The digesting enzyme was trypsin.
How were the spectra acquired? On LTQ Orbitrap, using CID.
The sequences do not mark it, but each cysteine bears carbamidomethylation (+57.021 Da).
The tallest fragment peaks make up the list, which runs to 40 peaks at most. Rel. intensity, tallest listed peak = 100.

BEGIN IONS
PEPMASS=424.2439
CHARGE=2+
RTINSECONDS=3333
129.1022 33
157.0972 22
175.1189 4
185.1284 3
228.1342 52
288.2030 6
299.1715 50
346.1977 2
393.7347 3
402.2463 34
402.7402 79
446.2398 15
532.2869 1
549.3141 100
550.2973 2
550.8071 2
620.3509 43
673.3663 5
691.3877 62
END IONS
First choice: AIGGFGGLR - very strong
Calculated monoisotopic mass: 846.4712 Da
Matched intensity: 52%
Residues whose order the peaks leave open: A1-I2
Peak annotations: 175.12 y(1)+, 288.20 y(2)+, 402.25 y(4)+, 549.31 y(5)+, 185.13 b(2)+, 299.17 b(4)+, 446.24 b(5)+, 673.37 b(8)+, 532.29 y(5)-NH3+, 228.13 internal IGG